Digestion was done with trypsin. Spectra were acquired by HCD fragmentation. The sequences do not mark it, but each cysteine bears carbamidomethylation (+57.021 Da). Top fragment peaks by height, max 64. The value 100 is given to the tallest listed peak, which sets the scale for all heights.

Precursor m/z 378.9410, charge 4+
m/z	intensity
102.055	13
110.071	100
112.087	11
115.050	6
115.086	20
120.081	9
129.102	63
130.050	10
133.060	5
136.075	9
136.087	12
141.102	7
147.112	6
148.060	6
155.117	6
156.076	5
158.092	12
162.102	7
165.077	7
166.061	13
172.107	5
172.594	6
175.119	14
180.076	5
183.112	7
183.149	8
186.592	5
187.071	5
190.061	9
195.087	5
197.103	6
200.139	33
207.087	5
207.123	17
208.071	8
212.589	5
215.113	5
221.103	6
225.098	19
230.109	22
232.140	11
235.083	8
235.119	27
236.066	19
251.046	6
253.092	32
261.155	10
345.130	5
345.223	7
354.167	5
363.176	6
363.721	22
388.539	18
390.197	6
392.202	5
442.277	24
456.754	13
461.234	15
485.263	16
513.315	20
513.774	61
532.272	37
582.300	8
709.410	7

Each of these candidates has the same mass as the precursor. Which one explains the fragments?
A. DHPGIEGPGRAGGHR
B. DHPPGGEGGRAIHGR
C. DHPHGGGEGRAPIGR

It's C: DHPHGGGEGRAPIGR. Totals of matched b and y ions: 5 for A, 6 for B and 12 for C.

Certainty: 0.99
Matched peaks: imm. H (110.071); y11²⁺ (513.774); b2 (253.092); int. HP (235.119); y4 (442.277); y7²⁺ (363.721); y5 (513.315); a2 (225.098); y12³⁺ (388.539); int. HP-CO (207.123); y10²⁺ (485.263); y1 (175.119); imm. E (102.055); y9²⁺ (456.754); y1-NH3 (158.092); imm. R-NH3 (112.087); y2 (232.140); y12²⁺ (582.300); b2-H2O (235.083); y7-NH3 (709.410); y3 (345.223); int. GG (115.050); int. GE (187.071); int. HG (195.087); y2-NH3 (215.113)